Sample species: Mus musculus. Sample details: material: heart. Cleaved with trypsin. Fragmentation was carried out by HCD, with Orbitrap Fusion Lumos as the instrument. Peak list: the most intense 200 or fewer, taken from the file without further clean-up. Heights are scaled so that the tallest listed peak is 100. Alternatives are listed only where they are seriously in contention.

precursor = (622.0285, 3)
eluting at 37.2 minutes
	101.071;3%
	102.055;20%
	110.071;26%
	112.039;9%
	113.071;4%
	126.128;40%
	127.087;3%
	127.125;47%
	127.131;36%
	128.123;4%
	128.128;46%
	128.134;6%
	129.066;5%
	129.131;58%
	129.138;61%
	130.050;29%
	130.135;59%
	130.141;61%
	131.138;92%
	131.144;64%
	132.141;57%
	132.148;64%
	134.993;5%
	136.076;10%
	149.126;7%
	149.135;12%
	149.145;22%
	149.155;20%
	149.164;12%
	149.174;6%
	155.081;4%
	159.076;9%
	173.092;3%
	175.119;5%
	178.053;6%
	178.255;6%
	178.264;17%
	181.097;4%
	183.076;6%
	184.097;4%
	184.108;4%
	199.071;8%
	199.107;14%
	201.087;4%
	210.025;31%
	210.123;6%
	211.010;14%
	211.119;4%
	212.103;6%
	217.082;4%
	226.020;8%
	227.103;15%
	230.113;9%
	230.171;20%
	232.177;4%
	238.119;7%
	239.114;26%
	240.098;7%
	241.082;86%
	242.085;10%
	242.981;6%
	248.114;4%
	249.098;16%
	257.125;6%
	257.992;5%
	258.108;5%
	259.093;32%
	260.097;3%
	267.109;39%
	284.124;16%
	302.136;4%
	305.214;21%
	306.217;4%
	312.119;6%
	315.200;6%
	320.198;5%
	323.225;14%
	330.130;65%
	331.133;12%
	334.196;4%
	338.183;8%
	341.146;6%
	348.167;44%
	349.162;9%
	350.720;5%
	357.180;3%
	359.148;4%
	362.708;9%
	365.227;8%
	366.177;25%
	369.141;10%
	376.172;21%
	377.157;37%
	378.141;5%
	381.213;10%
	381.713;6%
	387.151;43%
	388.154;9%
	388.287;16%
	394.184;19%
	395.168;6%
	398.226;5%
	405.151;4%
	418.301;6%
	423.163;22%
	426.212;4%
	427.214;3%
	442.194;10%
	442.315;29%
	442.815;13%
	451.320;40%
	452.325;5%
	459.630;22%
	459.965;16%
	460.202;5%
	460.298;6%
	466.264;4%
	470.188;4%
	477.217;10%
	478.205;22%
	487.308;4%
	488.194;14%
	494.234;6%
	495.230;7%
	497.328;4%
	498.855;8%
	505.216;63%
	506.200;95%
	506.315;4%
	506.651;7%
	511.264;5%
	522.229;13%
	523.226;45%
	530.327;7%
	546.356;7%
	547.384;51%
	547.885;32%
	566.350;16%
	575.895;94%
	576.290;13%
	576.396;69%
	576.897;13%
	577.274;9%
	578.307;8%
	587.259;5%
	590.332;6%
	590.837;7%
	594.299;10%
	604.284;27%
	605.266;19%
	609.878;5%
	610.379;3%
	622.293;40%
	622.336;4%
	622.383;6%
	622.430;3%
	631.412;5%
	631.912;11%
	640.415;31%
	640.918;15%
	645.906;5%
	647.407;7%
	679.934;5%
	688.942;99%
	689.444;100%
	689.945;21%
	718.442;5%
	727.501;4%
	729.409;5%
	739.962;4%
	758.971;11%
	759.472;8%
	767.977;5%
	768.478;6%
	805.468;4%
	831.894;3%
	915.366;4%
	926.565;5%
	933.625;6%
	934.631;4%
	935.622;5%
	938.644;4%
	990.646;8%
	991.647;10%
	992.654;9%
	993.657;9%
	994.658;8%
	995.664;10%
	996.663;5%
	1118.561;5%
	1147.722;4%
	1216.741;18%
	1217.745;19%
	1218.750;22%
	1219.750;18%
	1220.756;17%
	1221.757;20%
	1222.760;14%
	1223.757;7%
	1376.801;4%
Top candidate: (ac)-SEAGTPEGPIK(tmtpro)K(tmtpro)
Conf.: 0.99
PTMs: acetylation on the N-terminus, a TMTpro tag on K11 and a TMTpro tag on K12; Formula: C70[13C]14H140N16[15N]4O26; Mass error: +2.0 ppm; Intensity explained: 52%; Cleavages seen: 10 of 11; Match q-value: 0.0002; From protein: Musculoskeletal embryonic nuclear protein 1 (Mustn1, Q99JI1); Protein's organism: Mus musculus; Order taken from the database: S1-E2
What each peak is: 102.055 a1, 126.128 reporter, 127.125 reporter, 127.131 reporter, 128.123 reporter, 128.128 reporter, 128.134 reporter, 129.131 reporter, 129.138 reporter, 130.135 reporter, 130.141 reporter, 131.138 reporter, 131.144 reporter, 132.141 reporter, 132.148 reporter, 212.103 internal-AGT-H2O, 230.113 internal-AGT, 240.098 internal-EAG-H2O, 241.082 b2-H2O, 242.085 b2-H2O iso1, 258.108 internal-EAG, 259.093 b2, 260.097 b2 iso1, 284.124 internal-PEG, 302.136 a3, 305.214 intact tag, 306.217 intact tag iso1, 312.119 b3-H2O, 330.130 b3, 331.133 b3 iso1, 369.141 b4-H2O, 387.151 b4, 388.154 b4 iso1, 442.315 y2^2, 442.815 y2^2 iso1, 451.320 y1, 452.325 y1 iso1, 460.202 a5, 470.188 b5-H2O, 488.194 b5, 498.855 y3^2, 547.384 y4^2, 547.885 y4^2 iso1, 575.895 y5^2, 576.396 y5^2 iso1, 576.897 y5^2 iso2, 631.412 y6-H2O^2, 640.415 y6^2, 640.918 y6^2 iso1, 679.934 y7-H2O^2, 688.942 y7^2, 689.444 y7^2 iso1, 689.945 y7^2 iso2, 758.971 y9-H2O^2, 759.472 y9-H2O^2 iso1, 767.977 y9^2, 768.478 y9^2 iso1, 926.565 internal-PEGPIK(tmtpro)